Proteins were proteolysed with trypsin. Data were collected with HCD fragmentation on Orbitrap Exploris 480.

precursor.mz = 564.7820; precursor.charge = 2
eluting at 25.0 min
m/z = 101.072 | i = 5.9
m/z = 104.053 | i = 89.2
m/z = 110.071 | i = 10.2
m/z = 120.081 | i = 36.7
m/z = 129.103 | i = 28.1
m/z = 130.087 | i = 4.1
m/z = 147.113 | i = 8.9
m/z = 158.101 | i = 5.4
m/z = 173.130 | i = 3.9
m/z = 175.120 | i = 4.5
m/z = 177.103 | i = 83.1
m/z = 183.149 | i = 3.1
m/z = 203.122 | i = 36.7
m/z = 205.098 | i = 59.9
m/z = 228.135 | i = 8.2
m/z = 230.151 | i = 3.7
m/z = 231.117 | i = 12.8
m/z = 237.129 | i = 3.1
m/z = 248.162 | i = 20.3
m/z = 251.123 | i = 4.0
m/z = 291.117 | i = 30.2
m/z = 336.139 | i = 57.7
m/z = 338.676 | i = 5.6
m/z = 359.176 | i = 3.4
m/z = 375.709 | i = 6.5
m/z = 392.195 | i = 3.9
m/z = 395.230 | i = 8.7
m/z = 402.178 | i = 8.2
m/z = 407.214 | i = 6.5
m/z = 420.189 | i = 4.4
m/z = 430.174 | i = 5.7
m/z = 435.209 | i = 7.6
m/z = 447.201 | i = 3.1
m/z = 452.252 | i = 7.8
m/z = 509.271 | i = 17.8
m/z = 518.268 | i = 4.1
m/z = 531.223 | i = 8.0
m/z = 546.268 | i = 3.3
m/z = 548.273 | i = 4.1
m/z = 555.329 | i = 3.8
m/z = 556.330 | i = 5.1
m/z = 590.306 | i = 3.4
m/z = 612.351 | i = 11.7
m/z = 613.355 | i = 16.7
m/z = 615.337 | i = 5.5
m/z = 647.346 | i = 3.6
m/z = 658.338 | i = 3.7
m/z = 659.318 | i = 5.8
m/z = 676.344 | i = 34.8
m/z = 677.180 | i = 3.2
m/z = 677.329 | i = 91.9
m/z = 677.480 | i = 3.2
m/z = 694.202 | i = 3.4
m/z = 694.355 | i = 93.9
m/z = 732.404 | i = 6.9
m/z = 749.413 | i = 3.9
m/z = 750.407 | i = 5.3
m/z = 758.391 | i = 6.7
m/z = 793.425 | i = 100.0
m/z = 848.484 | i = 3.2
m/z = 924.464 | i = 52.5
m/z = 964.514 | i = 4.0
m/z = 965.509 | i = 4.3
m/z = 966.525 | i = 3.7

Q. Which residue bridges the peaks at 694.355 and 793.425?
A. The gap comes to 99.070. The residue that fits is valine (V), residue mass 99.068.

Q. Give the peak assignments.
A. 101.07 is immonium Q | 104.05 is immonium M | 120.08 is immonium F | 129.10 is y1-H2O | 130.09 is y1-NH3 | 147.11 is y1 | 177.10 is a2 | 203.12 is int(MV-CO) | 205.10 is b2 | 228.14 is int(VQ) | 230.15 is y2-H2O | 231.12 is int(MV) | 248.16 is y2 | 336.14 is b3 | 338.68 is y7-H2O^2 | 359.18 is int(MVQ) | 395.23 is y3 | 407.21 is a4 | 435.21 is b4 | 452.25 is y4 | 509.27 is y5 | 676.34 is y7-H2O | 677.33 is y7-NH3 | 694.36 is y7 | 793.43 is y8 | 924.46 is y9

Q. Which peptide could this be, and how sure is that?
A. GFMVQGGGFTK
Conf.: 0.99
Other contenders: none

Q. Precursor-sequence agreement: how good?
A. The m/z calculates to 564.7790, so the error is +5.4 ppm.

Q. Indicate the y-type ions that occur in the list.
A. y1, y2, y3, y4, y5, y7, y8 and y9.

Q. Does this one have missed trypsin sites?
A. Zero missed sites.